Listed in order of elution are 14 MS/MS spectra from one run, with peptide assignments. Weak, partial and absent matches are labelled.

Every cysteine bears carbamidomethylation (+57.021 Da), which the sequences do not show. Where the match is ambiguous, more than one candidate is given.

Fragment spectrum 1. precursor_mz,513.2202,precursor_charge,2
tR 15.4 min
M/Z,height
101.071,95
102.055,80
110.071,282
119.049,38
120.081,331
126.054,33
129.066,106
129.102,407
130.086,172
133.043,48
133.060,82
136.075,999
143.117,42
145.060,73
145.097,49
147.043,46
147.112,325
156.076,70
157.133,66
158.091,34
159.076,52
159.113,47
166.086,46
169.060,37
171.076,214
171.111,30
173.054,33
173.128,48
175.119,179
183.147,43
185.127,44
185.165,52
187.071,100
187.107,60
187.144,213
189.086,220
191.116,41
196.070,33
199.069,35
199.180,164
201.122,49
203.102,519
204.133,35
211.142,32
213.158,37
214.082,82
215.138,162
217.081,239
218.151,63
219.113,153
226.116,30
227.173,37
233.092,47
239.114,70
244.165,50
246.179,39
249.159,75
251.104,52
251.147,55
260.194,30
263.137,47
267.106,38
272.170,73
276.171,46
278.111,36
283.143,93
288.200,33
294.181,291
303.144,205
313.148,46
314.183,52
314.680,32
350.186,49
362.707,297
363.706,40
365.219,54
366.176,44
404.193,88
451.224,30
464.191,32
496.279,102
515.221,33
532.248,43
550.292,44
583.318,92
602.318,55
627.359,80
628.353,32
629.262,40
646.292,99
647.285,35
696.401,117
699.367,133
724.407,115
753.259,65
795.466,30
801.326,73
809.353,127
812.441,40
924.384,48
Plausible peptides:
  TDYNQTHF, probability 98%
Fragment ions: immonium Q (101.071), immonium H (110.071), immonium F (120.081), immonium Y (136.075), y1 (166.086), a2 (189.086), b2-H2O (199.069), b2 (217.081), y2 (303.144), y3 (404.193), y4-NH3 (515.221), y4 (532.248), y5-NH3 (629.262), y5 (646.292), y6 (809.353), y7 (924.384)

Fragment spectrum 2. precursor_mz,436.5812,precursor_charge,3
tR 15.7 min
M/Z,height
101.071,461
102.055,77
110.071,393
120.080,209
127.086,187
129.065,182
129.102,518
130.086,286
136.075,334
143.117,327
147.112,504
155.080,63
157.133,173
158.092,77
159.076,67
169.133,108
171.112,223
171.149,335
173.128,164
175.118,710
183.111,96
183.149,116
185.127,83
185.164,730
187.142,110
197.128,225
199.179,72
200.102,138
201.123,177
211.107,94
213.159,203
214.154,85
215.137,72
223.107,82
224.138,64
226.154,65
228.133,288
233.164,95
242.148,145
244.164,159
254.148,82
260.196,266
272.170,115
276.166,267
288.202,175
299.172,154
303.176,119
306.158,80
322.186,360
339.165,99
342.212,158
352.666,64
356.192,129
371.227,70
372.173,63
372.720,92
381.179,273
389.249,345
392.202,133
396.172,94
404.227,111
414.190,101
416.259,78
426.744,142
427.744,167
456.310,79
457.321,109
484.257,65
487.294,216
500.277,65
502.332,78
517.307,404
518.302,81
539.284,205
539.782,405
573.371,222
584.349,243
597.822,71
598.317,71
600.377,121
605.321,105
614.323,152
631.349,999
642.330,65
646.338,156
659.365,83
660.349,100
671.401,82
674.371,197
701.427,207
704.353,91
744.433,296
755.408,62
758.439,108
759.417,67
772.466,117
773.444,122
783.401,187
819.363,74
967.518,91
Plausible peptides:
  IVQAIHQEELK, probability 99%
Fragment ions: immonium Q (101.071), immonium E (102.055), immonium H (110.071), y1-H2O (129.102), y1-NH3 (130.086), y1 (147.112), a2 (185.164), b2 (213.159), y2 (260.196), int(VQA) (299.172), int(AIH) (322.186), y3-H2O (371.227), int(EEL) (372.173), y6 2+ (392.202), y8 2+ (484.257), y9-H2O 2+ (539.284), y9-NH3 2+ (539.782), y10 2+ (597.822), y5 (646.338), y6 (783.401), y8 (967.518)

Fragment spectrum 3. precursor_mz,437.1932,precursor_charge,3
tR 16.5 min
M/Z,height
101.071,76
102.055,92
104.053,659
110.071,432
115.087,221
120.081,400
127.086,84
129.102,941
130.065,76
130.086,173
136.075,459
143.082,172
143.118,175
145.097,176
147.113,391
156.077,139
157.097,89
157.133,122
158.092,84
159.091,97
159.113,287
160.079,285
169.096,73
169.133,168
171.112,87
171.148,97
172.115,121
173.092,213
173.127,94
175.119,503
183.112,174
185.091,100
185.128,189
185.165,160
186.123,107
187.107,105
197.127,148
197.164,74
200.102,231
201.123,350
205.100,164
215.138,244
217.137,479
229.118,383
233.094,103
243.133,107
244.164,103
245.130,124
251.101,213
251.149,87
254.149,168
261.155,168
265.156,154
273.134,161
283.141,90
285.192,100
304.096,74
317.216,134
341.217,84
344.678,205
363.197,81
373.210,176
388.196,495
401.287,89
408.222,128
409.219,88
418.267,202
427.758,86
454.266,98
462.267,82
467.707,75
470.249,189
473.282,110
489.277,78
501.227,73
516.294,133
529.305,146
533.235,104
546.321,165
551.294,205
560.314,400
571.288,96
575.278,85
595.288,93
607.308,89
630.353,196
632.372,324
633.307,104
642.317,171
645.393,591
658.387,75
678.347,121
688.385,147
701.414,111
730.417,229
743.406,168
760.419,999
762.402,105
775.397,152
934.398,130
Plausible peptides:
  MLMGDEYGHTR, probability 45%
Fragment ions: immonium E (102.055), immonium M (104.053), immonium H (110.071), immonium Y (136.075), y1-NH3 (158.092), y1 (175.119), a2 (217.137), b2 (245.130), y8 2+ (467.707), y4 (470.249), y9 2+ (533.235), y5 (633.307), y8 (934.398)

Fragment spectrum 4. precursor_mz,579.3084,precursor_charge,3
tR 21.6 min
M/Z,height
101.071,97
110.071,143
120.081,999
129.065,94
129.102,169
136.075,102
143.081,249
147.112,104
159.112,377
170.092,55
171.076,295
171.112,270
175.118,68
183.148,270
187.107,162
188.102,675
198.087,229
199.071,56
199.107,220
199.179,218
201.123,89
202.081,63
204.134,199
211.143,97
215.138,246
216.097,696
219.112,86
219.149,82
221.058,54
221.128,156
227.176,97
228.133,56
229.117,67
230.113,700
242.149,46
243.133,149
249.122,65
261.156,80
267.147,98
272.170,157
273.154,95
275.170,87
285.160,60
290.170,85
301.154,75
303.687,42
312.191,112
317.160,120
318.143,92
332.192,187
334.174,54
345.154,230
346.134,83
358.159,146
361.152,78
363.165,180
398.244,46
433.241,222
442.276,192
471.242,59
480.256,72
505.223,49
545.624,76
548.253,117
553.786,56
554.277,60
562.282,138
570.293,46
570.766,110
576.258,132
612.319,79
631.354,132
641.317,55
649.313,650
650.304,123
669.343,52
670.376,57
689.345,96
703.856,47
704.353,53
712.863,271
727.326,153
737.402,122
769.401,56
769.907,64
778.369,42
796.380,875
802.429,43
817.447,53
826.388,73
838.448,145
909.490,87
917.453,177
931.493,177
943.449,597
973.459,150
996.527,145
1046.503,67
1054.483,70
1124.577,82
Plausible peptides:
  TPISGGVQSATSAHGLPR, probability 99%
Fragment ions: immonium Q (101.071), immonium H (110.071), a2 (171.112), y1 (175.118), b2 (199.107), y2 (272.170), y5 2+ (290.170), b3 (312.191), y4 (442.276), y17 3+ (545.624), y11-H2O 2+ (553.786), y11-NH3 2+ (554.277), y12 2+ (612.319), y14 2+ (669.343), y15-H2O 2+ (703.856), y15-NH3 2+ (704.353), y15 2+ (712.863), y7 (737.402), y16 2+ (769.401), y16 2+ isotope (769.907), y8 (838.448), y9 (909.490), y10 (996.527), y11 (1124.577)

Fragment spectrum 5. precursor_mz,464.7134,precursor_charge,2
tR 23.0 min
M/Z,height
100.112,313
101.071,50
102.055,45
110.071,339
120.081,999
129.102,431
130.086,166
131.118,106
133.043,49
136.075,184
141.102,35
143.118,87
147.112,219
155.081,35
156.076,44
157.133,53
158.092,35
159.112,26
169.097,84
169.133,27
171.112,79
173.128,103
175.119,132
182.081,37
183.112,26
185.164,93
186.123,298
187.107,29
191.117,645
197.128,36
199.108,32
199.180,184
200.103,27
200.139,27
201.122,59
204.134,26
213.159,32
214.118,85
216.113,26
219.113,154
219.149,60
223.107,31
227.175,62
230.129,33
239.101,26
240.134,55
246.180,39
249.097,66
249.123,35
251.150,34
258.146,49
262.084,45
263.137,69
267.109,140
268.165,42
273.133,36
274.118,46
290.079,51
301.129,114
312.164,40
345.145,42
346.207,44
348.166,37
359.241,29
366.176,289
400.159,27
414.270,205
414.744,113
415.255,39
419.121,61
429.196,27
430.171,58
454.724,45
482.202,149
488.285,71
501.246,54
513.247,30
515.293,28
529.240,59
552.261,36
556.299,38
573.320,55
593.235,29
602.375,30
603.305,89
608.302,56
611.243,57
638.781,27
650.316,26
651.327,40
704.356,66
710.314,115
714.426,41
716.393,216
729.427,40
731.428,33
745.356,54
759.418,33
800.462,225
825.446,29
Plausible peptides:
  AFVEHYY, probability 90%
Fragment ions: immonium E (102.055), immonium H (110.071), immonium F (120.081), immonium Y (136.075), y1 (182.081), a2 (191.117), b2 (219.113), y2 (345.145), int(VEH-H2O) (348.166), int(VEH) (366.176), y6 2+ (429.196), int(EHY) (430.171), y3 (482.202), int(FVEH) (513.247), int(VEHY) (529.240), y4-H2O (593.235), y4 (611.243), y5 (710.314)

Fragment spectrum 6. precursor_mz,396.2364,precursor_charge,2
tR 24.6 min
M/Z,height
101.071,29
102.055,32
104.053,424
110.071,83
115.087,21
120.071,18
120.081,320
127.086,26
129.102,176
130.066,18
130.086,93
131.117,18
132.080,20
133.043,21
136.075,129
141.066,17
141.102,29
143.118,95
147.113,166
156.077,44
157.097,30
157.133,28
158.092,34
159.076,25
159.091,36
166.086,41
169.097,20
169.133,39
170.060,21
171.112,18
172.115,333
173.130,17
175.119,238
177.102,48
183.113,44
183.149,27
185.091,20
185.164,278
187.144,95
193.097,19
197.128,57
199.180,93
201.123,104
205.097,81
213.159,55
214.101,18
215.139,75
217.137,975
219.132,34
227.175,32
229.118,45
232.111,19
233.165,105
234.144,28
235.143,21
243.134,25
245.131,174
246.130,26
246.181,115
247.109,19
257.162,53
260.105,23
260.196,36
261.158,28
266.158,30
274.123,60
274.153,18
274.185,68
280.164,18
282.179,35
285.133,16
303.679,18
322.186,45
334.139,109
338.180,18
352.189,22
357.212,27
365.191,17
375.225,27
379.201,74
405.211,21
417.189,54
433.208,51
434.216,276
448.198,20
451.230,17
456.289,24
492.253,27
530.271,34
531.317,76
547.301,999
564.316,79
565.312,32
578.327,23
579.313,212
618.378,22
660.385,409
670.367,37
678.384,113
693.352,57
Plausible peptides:
  IVGFEVK, probability 65%
Fragment ions: immonium E (102.055), immonium F (120.081), y1-H2O (129.102), y1-NH3 (130.086), y1 (147.113), a2 (185.164), b2 (213.159), y2 (246.181), y3-H2O (357.212), y3 (375.225), y5 (579.313), y6 (678.384)

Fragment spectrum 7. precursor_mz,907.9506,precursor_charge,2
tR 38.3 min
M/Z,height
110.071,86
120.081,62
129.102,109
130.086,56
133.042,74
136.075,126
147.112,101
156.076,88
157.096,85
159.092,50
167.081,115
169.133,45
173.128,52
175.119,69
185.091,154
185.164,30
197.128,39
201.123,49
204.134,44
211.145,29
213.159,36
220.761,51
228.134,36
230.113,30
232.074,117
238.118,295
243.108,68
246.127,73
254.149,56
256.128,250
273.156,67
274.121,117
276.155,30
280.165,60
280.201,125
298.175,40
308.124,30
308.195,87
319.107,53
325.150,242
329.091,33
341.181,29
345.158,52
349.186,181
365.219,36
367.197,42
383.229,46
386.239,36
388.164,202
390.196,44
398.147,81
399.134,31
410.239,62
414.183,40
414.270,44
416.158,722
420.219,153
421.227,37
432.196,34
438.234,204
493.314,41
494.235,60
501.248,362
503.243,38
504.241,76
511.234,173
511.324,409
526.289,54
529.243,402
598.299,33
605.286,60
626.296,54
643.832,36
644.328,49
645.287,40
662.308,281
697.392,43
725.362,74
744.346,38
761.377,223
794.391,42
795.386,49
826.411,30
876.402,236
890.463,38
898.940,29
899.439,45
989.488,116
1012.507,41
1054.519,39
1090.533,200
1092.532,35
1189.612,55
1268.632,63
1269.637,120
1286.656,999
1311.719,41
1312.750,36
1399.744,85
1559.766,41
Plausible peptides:
  PSACLPVTIDVGTNNEK, probability 99%
Fragment ions: y1-H2O (129.102), y1-NH3 (130.086), immonium C(cam) (133.042), y1 (147.112), a2 (157.096), b2-H2O (167.081), int(PV-CO) (169.133), int(VT-CO) (173.128), b2 (185.091), int(PV) (197.128), int(VT) (201.123), int(LP) (211.145), a3 (228.134), int(AC) (232.074), b3-H2O (238.118), int(CL-CO) (246.127), b3 (256.128), int(CL) (274.121), y2 (276.155), int(PVT-H2O) (280.165), int(PVT) (298.175), int(SAC) (319.107), int(ACL) (345.158), a4 (388.164), y3 (390.196), b4-H2O (398.147), b4 (416.158), a5 (501.248), y4 (504.241), b5-H2O (511.234), int(PVTID) (526.289), b5 (529.243), a6 (598.299), y5 (605.286), b6 (626.296), y12 2+ (643.832), y12 2+ isotope (644.328), y6-NH3 (645.287), y6 (662.308), b7 (725.362), y7-NH3 (744.346), y7 (761.377), b8 (826.411), y8 (876.402), prec-H2O 2+ (898.940), prec-NH3 2+ (899.439), y9 (989.488), b10 (1054.519), y10 (1090.533), y11 (1189.612), y12-NH3 (1269.637), y12 (1286.656), y13 (1399.744), y14 (1559.766)

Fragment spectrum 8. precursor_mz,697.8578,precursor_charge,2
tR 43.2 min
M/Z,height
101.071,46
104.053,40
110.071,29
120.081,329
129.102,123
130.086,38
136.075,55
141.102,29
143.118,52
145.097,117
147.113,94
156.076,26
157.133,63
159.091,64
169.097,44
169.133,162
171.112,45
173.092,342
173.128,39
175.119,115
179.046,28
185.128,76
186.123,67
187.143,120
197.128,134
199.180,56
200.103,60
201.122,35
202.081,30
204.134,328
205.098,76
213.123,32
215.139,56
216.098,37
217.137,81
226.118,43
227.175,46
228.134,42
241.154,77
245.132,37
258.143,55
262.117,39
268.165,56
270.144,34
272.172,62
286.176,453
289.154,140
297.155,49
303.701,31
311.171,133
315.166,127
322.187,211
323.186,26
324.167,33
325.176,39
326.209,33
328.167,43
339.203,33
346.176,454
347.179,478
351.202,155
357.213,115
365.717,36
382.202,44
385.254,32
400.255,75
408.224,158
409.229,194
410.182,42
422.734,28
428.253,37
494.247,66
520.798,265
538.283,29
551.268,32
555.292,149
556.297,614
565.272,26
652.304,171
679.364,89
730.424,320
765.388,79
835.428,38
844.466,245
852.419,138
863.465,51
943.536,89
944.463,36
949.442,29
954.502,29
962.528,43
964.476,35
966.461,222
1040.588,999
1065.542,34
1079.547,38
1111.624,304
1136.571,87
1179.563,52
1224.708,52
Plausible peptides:
  SGLGLNSISQDFR isolated at M+1, probability 99%
Fragment ions: immonium Q (101.071), immonium F (120.081), y1 (175.119), b3 (258.143), b4-H2O (297.155), b4 (315.166), y2 (322.187), a5 (400.255), b5 (428.253), y4 (565.272), y5 (652.304), y6 (765.388), y7 (852.419), y8-NH3 (949.442), y8 (966.461), y9 (1079.547), y10 (1136.571)

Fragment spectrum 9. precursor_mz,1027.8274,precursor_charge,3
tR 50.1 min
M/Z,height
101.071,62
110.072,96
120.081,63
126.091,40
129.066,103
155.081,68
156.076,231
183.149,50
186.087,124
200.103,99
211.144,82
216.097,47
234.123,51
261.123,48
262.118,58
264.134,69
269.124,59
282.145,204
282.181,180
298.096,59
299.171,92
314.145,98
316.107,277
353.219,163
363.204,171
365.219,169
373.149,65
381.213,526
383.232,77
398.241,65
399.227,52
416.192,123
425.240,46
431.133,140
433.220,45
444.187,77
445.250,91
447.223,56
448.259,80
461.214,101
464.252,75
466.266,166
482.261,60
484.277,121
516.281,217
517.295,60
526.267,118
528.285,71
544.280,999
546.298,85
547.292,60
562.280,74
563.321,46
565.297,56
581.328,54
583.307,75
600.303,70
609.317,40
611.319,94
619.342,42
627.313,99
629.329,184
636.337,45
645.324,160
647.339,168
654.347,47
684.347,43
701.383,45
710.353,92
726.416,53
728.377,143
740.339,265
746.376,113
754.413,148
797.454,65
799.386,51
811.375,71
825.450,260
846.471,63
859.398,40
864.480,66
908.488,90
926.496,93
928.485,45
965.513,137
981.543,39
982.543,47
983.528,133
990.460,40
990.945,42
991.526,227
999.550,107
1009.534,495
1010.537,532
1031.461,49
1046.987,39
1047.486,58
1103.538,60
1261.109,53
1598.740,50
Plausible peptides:
  GAANFTSQVIIMNHPGQIGNGYAPVLDCH, probability 99%
Fragment ions: a2 (101.071), immonium H (110.072), immonium F (120.081), b2 (129.066), y1 (156.076), b3 (200.103), y2-H2O (298.096), b4 (314.145), y2 (316.107), y3 (431.133), a5 (433.220), b5-NH3 (444.187), b5 (461.214), y6 (740.339), y7 (811.375), b9-NH3 (859.398), y9 (1031.461), y19 2+ (1046.987), y19 2+ isotope (1047.486), y20 2+ (1103.538), b25-NH3 2+ (1261.109)

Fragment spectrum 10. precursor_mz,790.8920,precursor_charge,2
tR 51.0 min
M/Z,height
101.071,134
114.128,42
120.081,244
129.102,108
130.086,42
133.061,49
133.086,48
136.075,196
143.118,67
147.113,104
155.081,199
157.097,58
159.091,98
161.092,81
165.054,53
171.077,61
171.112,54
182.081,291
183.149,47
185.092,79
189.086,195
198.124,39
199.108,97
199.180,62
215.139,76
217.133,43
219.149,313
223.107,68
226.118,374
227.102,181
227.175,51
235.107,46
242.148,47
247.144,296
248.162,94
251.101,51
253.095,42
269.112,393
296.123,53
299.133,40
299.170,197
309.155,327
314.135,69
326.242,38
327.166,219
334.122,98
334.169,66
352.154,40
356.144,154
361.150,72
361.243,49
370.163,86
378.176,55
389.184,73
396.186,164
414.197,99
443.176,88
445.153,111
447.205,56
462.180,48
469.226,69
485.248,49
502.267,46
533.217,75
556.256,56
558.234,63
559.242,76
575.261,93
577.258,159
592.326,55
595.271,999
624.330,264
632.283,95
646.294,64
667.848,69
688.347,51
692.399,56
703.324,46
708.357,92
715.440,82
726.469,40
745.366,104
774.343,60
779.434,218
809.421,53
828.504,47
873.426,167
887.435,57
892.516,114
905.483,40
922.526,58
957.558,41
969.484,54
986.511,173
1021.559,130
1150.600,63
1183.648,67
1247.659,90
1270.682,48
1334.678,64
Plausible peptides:
  VAQWM(ox)LQIPGATSY, probability 99%
Fragment ions: immonium Q (101.071), immonium Y (136.075), a2 (143.118), immonium W (159.091), b2 (171.112), y1 (182.081), int(PGA) (226.118), y2-H2O (251.101), y2 (269.112), b3 (299.170), int(PGAT) (327.166), y3 (370.163), int(M(ox)LQ) (389.184), int(PGATS) (414.197), int(WM(ox)L) (447.205), int(QWM(ox)) (462.180), b4 (485.248), int(M(ox)LQI) (502.267), int(AQWM(ox)) (533.217), int(QWM(ox)L) (575.261), y6-H2O (577.258), y6 (595.271), b5 (632.283), y7 (708.357), b6 (745.366), b7 (873.426), b8-NH3 (969.484), b8 (986.511)

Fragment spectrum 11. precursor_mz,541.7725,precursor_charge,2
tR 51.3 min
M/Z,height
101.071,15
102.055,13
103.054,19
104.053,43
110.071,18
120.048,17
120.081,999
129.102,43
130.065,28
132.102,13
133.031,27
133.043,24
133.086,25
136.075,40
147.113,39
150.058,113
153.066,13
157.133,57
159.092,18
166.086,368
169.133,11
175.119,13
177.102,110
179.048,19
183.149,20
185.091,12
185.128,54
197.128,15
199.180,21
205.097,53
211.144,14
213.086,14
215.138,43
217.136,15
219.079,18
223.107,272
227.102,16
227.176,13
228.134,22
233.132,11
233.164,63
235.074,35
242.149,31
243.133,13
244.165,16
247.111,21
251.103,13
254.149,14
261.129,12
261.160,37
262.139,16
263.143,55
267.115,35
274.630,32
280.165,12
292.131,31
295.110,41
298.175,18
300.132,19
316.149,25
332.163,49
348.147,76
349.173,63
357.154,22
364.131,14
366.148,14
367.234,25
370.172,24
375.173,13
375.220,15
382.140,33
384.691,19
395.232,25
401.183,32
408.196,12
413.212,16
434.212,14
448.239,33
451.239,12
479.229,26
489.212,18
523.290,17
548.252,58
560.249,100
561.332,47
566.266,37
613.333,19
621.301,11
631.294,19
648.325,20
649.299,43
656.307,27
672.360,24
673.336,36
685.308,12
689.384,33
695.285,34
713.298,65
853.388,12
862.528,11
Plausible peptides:
  M(ox)INNAIFLM, probability 75%
Fragment ions: immonium M (104.053), a1 (120.048), immonium F (120.081), y1 (150.058), b2-CH4SO (197.128), a2 (233.132), b2 (261.129), y2 (263.143), int(NNA) (300.132), b3-H2O (357.154), b3 (375.173), int(INNA) (413.212), b4 (489.212), y4 (523.290), b5 (560.249), b6-NH3 (656.307), b6 (673.336)

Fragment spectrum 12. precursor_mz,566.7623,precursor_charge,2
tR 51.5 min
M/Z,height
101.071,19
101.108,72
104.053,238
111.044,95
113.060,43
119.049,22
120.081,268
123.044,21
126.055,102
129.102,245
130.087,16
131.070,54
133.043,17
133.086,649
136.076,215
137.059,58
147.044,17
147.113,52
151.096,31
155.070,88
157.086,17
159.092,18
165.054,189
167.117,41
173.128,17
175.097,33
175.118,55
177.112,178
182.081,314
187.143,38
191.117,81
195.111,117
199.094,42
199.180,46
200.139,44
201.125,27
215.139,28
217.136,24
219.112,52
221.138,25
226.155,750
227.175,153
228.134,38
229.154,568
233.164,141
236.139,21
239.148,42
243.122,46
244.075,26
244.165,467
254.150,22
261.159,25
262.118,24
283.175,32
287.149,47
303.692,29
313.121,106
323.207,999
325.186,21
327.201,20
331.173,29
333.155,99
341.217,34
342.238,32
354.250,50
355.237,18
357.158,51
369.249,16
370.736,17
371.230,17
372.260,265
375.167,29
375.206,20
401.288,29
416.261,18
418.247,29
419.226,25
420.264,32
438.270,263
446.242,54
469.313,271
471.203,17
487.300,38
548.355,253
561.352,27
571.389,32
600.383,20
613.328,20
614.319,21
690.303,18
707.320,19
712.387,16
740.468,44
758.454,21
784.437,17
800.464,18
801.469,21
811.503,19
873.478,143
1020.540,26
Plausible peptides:
  AFNICTIMY, probability 70%
Fragment ions: immonium M (104.053), immonium F (120.081), immonium C(cam) (133.043), immonium Y (136.076), y1 (182.081), a2 (191.117), b2 (219.112), y2 (313.121), b3 (333.155), a4 (418.247), b4 (446.242), b6 (707.320)

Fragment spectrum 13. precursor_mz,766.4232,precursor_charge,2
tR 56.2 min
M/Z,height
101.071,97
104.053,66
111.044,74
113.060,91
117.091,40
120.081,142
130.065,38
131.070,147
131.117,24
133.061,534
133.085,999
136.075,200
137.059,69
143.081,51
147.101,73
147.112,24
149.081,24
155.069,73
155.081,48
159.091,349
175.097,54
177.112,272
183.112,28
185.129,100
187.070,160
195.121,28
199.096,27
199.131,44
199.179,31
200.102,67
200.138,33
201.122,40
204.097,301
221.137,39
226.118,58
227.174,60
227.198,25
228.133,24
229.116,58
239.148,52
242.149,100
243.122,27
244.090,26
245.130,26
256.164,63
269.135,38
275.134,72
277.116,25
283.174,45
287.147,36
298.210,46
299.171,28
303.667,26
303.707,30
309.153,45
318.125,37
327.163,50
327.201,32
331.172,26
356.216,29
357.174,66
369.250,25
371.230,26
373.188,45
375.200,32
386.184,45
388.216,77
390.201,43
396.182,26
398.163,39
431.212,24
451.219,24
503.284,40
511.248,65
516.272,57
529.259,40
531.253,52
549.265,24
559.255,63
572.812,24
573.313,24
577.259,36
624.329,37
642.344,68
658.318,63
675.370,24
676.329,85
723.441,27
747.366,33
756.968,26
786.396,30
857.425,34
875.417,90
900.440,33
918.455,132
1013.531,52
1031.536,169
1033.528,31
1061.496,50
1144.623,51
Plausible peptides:
  IDQATLFELILAAN, probability 99%
Fragment ions: immonium Q (101.071), immonium F (120.081), y1 (133.061), y2-NH3 (187.070), a2 (201.122), y2 (204.097), b2 (229.116), int(LAA) (256.164), y3 (275.134), int(ILA) (298.210), int(ELI) (356.216), b3 (357.174), int(ILAA) (369.250), y4 (388.216), int(LFE) (390.201), int(LFEL) (503.284), b5-H2O (511.248), b5 (529.259), b6-H2O (624.329), b6 (642.344), b8-H2O (900.440), b8 (918.455), b9-H2O (1013.531), b9 (1031.536), b10 (1144.623)

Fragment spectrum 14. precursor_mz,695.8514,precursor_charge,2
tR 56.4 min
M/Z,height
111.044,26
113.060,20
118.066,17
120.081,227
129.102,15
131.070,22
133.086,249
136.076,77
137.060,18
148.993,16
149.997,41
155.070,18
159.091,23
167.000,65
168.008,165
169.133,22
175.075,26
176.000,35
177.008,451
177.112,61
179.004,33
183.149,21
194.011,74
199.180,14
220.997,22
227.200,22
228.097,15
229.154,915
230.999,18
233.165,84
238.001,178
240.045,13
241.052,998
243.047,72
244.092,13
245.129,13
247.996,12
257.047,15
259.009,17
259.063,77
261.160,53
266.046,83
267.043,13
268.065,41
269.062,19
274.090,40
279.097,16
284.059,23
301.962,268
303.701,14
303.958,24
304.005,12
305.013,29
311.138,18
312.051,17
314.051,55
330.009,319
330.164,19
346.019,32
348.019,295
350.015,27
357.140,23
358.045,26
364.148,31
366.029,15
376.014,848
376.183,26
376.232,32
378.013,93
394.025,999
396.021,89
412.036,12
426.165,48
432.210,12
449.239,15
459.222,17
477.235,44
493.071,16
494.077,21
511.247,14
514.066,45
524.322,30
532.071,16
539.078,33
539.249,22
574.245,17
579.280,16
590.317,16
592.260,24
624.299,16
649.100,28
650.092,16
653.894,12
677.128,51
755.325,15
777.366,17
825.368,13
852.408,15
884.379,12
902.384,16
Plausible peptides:
  IFTDLFDYFPL, probability 98%
Fragment ions: immonium F (120.081), immonium Y (136.076), y2 (229.154), a2 (233.165), b2 (261.160), a4 (449.239), b4-H2O (459.222), b4 (477.235), b5 (590.317), b7 (852.408)

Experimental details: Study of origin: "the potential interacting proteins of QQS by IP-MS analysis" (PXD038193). Taxon: Arabidopsis thaliana. Recorded for this sample: material: anthers; time: flower stage 12-15; genotype: wild type; extract: anti-FLAG immunoprecipitation. Digestion protease: trypsin. Data were collected with HCD fragmentation on LTQ.